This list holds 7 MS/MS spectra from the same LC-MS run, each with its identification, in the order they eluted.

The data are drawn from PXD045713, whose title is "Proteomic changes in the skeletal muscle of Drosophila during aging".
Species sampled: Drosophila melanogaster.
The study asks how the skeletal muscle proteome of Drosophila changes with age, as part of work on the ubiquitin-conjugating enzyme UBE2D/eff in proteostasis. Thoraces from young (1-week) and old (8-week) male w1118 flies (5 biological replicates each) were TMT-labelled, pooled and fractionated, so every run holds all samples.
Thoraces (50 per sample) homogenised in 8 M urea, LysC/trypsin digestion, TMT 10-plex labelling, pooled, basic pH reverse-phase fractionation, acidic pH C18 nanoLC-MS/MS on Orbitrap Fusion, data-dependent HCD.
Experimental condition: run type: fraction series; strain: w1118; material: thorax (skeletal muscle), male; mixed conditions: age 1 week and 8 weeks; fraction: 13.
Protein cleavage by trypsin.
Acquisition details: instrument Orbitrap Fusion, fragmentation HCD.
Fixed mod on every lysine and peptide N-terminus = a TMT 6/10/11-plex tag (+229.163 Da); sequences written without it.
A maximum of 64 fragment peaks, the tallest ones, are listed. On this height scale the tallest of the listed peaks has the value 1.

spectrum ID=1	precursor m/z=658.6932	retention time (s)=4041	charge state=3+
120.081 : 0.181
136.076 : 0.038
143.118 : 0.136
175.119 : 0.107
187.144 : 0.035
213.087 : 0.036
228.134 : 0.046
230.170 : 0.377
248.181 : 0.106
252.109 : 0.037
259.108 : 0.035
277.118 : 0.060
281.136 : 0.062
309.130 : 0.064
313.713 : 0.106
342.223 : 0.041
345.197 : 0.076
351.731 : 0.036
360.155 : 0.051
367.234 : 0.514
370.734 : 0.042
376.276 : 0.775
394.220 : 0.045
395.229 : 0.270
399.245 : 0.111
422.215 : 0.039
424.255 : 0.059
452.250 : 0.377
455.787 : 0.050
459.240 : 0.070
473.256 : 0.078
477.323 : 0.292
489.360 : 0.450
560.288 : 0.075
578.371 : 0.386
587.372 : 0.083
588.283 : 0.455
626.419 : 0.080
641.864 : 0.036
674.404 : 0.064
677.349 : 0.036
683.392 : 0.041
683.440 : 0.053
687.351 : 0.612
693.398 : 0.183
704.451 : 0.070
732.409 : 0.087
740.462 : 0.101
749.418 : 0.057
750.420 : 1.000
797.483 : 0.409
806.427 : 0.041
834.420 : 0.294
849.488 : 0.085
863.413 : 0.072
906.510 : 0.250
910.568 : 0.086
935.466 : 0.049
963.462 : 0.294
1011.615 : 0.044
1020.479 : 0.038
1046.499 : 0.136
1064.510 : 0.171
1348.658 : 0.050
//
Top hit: DNEVFETIGGGHIK (confidence 99%)
Formula: C82[13C]8H142N20[15N]2O27
Monoisotopic mass: 1973.0624 Da
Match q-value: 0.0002
Residues the ladder does not order: none
Assignments: 376.28 = y1; 489.36 = y2; 626.42 = y3; 313.71 = y3++; 683.44 = y4; 342.22 = y4++; 740.46 = y5; 370.73 = y5++; 797.48 = y6; 399.25 = y6++; 910.57 = y7; 455.79 = y7++; 1011.62 = y8; 345.20 = b1; 459.24 = b2; 588.28 = b3; 687.35 = b4; 834.42 = b5; 963.46 = b6; 1064.51 = b7; 1348.66 = b11; 749.42 = y12-H2O++; 1046.50 = b7-H2O; 560.29 = a3; 806.43 = a5; 935.47 = a6; 228.13 = int(IGG); 252.11 = int(GGH); 259.11 = int(FE-H2O); 277.12 = int(FE); 309.13 = int(GGGH); 120.08 = immonium F; 230.17 = whole tag

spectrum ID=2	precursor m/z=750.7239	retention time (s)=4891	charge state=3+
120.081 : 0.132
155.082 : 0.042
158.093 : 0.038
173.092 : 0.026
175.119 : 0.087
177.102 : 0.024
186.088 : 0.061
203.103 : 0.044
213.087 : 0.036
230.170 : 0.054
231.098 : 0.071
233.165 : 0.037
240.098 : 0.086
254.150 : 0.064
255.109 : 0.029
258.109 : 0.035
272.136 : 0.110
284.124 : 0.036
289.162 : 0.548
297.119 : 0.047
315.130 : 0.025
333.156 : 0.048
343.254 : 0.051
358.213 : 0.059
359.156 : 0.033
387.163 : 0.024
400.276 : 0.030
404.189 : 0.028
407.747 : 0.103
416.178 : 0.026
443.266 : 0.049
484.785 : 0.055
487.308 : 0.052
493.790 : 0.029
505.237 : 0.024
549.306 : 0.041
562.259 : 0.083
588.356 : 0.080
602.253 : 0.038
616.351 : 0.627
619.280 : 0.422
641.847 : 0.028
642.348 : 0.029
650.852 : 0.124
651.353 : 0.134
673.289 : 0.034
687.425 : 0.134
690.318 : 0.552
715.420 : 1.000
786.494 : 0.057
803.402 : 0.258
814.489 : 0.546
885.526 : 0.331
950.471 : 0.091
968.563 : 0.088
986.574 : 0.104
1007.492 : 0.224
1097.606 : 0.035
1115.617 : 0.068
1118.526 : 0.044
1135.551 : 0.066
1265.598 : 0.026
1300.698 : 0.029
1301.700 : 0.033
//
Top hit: LGSEVVATEQGFIAGGTDNR (confidence 99%)
Formula: C93[13C]4H157N26[15N]O34
Monoisotopic mass: 2249.1491 Da
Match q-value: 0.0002
Residues the ladder does not order: none
Assignments: 175.12 = y1; 289.16 = y2; 404.19 = y3; 505.24 = y4; 562.26 = y5; 619.28 = y6; 690.32 = y7; 803.40 = y8; 950.47 = y9; 1007.49 = y10; 1135.55 = y11; 343.25 = b1; 400.28 = b2; 487.31 = b3; 616.35 = b4; 715.42 = b5; 814.49 = b6; 885.53 = b7; 986.57 = b8; 1115.62 = b9; 1300.70 = b11; 158.09 = y1-NH3; 272.14 = y2-NH3; 387.16 = y3-NH3; 602.25 = y6-NH3; 673.29 = y7-NH3; 1118.53 = y11-NH3; 968.56 = b8-H2O; 1097.61 = b9-H2O; 588.36 = a4; 687.43 = a5; 786.49 = a6; 155.08 = int(AT-H2O); 173.09 = int(AT); 186.09 = int(QG); 203.10 = int(TE-CO); 213.09 = int(TE-H2O); 231.10 = int(TE); 240.10 = int(EQ-H2O); 258.11 = int(EQ); 297.12 = int(EQG-H2O); 315.13 = int(EQG); 333.16 = int(QGF); 359.16 = int(TEQ); 416.18 = int(TEQG); 120.08 = immonium F; 230.17 = whole tag; 1301.70 = b11 M+1

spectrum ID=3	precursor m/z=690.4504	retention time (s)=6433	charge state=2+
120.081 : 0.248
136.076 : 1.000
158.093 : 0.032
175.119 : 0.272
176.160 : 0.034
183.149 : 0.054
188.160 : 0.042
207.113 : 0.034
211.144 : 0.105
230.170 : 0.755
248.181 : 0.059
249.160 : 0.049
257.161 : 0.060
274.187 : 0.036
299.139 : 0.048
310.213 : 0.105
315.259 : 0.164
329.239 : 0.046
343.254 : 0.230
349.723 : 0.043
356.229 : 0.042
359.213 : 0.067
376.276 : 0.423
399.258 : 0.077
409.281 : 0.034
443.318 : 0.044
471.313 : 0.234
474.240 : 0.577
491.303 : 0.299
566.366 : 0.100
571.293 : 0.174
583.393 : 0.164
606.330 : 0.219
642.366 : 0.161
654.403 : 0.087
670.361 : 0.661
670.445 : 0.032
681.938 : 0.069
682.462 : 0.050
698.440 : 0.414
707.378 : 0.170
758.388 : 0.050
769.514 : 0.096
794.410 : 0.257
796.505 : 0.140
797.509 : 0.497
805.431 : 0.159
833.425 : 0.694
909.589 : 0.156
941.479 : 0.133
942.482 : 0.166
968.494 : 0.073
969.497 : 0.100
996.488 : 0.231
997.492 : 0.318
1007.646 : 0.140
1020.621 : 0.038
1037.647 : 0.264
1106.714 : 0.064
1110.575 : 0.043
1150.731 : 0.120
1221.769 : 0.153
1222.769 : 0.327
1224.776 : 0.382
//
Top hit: LQLNVPLVVR (confidence 99%)
Formula: C61[13C]4H115N16[15N]O15
Monoisotopic mass: 1378.8863 Da
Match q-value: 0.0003
Residues the ladder does not order: P6-L7
Assignments: 175.12 = y1; 274.19 = y2; 583.39 = y5; 682.46 = y6; 796.51 = y7; 909.59 = y8; 1037.65 = y9; 343.25 = b1; 471.31 = b2; 698.44 = b4; 797.51 = b5; 1007.65 = b7; 1106.71 = b8; 158.09 = y1-NH3; 257.16 = y2-NH3; 356.23 = y3-NH3; 566.37 = y5-NH3; 1020.62 = y9-NH3; 315.26 = a1; 443.32 = a2; 670.45 = a4; 769.51 = a5; 681.94 = parent-NH3++; 310.21 = int(VPL); 409.28 = int(VPLV); 230.17 = whole tag

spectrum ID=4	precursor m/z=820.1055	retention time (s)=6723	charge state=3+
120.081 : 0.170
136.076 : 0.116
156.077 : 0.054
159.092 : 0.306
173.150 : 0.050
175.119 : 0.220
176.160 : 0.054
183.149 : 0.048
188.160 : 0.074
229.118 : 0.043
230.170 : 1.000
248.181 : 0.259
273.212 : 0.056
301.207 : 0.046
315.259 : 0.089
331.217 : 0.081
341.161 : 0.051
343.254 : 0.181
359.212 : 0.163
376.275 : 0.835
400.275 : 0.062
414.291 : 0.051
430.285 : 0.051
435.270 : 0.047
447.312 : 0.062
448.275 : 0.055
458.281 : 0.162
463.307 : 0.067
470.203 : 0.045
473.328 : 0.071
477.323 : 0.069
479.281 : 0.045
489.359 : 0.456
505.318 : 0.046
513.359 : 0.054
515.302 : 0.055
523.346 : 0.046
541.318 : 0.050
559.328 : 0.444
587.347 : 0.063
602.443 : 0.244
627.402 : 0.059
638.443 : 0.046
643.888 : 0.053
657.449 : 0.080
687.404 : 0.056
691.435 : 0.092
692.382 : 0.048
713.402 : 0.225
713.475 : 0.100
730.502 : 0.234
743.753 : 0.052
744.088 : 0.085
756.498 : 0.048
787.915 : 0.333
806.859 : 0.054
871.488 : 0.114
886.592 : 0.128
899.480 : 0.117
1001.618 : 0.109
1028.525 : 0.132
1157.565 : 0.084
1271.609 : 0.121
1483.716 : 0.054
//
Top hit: EVTPGWEENWDGVQLIK (confidence 99%)
Formula: C107[13C]8H174N24[15N]2O33
Monoisotopic mass: 2457.2946 Da
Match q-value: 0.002
Residues the ladder does not order: P4-G5, G12-V13
Assignments: 376.28 = y1; 489.36 = y2; 602.44 = y3; 730.50 = y4; 886.59 = y6; 1001.62 = y7; 359.21 = b1; 458.28 = b2; 559.33 = b3; 713.40 = b5; 899.48 = b6; 1028.53 = b7; 1157.57 = b8; 1271.61 = b9; 713.48 = y4-NH3; 541.32 = b3-H2O; 331.22 = a1; 430.29 = a2; 871.49 = a6; 341.16 = int(PGW); 470.20 = int(PGWE); 159.09 = immonium W; 230.17 = whole tag

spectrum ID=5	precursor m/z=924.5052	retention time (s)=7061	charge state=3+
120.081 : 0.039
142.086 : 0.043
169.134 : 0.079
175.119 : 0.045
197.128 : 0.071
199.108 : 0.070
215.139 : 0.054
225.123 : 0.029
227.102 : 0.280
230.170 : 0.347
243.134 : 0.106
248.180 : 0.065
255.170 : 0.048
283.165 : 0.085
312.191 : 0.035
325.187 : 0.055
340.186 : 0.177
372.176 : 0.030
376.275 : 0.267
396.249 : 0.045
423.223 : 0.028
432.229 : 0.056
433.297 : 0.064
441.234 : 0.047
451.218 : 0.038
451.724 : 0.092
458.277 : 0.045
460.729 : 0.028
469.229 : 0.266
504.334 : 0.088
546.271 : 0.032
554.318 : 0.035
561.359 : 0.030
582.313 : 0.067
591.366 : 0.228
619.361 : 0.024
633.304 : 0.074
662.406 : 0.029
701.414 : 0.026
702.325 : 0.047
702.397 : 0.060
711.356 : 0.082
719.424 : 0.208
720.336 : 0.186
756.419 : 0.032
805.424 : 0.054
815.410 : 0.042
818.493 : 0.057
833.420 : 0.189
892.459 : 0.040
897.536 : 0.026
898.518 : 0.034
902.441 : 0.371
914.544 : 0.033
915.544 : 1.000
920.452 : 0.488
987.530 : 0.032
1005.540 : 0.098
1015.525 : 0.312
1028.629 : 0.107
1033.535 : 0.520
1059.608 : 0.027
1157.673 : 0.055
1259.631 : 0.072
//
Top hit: SDNSSISIPEIELEIPVQSQK (confidence 99%)
Formula: C115[13C]8H205N27[15N]2O42
Monoisotopic mass: 2770.5006 Da
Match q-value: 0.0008
Residues the ladder does not order: S1-D2, P9-E10, I11-L13
Assignments: 376.28 = y1; 504.33 = y2; 591.37 = y3; 719.42 = y4; 818.49 = y5; 915.54 = y6; 458.28 = y6++; 1028.63 = y7; 1157.67 = y8; 432.23 = b2; 546.27 = b3; 633.30 = b4; 720.34 = b5; 833.42 = b6; 920.45 = b7; 1033.54 = b8; 1259.63 = b10; 701.41 = y4-H2O; 702.40 = y4-NH3; 897.54 = y6-H2O; 898.52 = y6-NH3; 702.33 = b5-H2O; 815.41 = b6-H2O; 902.44 = b7-H2O; 1015.53 = b8-H2O; 805.42 = a6; 892.46 = a7; 1005.54 = a8; 169.13 = int(PV-CO); 197.13 = int(PV); 199.11 = int(PE-CO); 215.14 = int(EI-CO); 225.12 = int(EI-H2O); 227.10 = int(PE); 243.13 = int(EI); 325.19 = int(PVQ); 340.19 = int(IPE); 372.18 = int(EIE); 469.23 = int(PEIE); 582.31 = int(PEIEL); 711.36 = int(PEIELE); 230.17 = whole tag

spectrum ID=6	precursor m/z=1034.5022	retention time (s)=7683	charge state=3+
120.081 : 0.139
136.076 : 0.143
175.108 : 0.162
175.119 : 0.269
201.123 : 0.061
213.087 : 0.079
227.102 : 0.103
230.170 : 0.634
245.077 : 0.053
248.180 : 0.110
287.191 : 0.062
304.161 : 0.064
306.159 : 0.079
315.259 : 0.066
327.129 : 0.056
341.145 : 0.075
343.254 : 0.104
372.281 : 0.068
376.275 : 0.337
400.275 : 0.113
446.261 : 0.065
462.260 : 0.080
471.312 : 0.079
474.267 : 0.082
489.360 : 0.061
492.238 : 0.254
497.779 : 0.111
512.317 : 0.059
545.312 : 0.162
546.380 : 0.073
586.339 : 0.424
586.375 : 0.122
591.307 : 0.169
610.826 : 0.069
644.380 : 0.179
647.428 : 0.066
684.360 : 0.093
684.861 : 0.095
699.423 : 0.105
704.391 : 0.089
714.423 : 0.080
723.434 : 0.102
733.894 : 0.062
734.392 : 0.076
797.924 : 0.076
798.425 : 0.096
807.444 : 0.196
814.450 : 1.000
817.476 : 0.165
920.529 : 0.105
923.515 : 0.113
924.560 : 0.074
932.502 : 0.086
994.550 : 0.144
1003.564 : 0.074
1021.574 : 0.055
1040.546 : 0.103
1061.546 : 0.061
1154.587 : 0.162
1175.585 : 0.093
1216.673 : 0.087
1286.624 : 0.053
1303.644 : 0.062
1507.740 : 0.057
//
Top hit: GLADLDPENPDNNGFQNEDLIVWMR (confidence 99%)
Formula: C132[13C]4H206N35[15N]O45S
Monoisotopic mass: 3100.4763 Da
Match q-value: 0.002
Residues the ladder does not order: P7-E8, P10-N13, G14-F15
Assignments: 175.12 = y1; 306.16 = y2; 492.24 = y3; 591.31 = y4; 704.39 = y5; 817.48 = y6; 932.50 = y7; 1061.55 = y8; 1175.59 = y9; 1303.64 = y10; 1507.74 = y12; 287.19 = b1; 400.28 = b2; 471.31 = b3; 586.34 = b4; 699.42 = b5; 814.45 = b6; 1040.55 = b8; 1154.59 = b9; 1286.62 = y10-NH3; 372.28 = a2; 213.09 = int(DP); 227.10 = int(PE); 245.08 = int(ED); 327.13 = int(NPD); 341.15 = int(PEN); 120.08 = immonium F; 230.17 = whole tag

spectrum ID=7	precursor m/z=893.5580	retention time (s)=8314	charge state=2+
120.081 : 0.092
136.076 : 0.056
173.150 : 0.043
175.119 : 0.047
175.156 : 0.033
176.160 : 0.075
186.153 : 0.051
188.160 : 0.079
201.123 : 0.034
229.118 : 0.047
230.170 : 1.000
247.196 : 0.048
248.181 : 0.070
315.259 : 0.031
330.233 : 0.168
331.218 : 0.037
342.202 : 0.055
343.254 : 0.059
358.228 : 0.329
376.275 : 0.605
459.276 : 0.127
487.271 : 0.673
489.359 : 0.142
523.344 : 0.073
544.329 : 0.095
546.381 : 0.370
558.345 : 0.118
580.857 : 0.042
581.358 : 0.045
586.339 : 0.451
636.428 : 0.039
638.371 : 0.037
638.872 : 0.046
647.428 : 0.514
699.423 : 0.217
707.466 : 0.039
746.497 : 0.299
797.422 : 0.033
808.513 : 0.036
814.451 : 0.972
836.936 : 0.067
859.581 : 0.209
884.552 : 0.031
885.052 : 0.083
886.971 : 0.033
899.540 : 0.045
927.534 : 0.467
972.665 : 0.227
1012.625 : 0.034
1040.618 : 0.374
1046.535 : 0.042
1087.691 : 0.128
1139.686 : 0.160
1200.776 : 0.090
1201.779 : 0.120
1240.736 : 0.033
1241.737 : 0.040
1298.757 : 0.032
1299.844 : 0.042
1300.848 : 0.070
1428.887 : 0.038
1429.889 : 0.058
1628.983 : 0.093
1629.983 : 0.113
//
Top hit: QEVLDLLVTGLK (confidence 99%)
Formula: C76[13C]8H146N16[15N]2O23
Monoisotopic mass: 1785.1017 Da
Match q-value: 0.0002
Residues the ladder does not order: none
Assignments: 376.28 = y1; 489.36 = y2; 546.38 = y3; 647.43 = y4; 746.50 = y5; 859.58 = y6; 972.67 = y7; 1087.69 = y8; 1200.78 = y9; 1299.84 = y10; 1428.89 = y11; 358.23 = b1; 487.27 = b2; 586.34 = b3; 699.42 = b4; 814.45 = b5; 927.53 = b6; 1040.62 = b7; 1139.69 = b8; 1240.74 = b9; 797.42 = b5-NH3; 330.23 = a1; 459.28 = a2; 558.35 = a3; 899.54 = a6; 1012.63 = a7; 884.55 = parent-H2O++; 885.05 = parent-NH3++; 201.12 = int(VT); 229.12 = int(EV); 342.20 = int(EVL); 230.17 = whole tag; 1201.78 = y9 M+1; 1241.74 = b9 M+1; 1429.89 = y11 M+1